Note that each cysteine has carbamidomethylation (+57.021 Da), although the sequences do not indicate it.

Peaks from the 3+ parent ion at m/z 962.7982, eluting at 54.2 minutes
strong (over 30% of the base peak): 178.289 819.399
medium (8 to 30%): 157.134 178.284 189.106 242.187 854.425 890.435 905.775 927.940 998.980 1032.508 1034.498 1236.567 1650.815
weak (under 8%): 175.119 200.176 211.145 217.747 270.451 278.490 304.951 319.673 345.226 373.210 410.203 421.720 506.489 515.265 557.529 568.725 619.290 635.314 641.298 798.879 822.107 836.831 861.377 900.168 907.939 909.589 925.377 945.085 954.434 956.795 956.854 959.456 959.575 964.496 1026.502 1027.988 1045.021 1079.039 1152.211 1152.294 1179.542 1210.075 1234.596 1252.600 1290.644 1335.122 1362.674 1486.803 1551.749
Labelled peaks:
- y1, 175.119
- y7, 635.314
- y9, 819.399
- y9^2+, 410.203
- y10, 890.435
- y12, 1032.508
- y13, 1179.542
- y14, 1236.567
- y18^2+, 798.879
- y22^2+, 1045.021
- y28^3+, 905.775
- b10, 1034.498
- b12, 1290.644
- b15, 1551.749
- b16, 1650.815
- b17^2+, 854.425
- b18^2+, 927.940
- b20^2+, 998.980
- prec-18^3+, 956.795
Matches: {"GNPTVEAEVHLE[+14.0157]GGFVGM[+15.9949]AAAPSGASTGSR": 0.30}

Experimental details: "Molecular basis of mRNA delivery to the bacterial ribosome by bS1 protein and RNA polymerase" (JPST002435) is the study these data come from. The sample under study is from Escherichia coli. Digested with trypsin. Fragmentation: HCD; instrument: Orbitrap Fusion Lumos.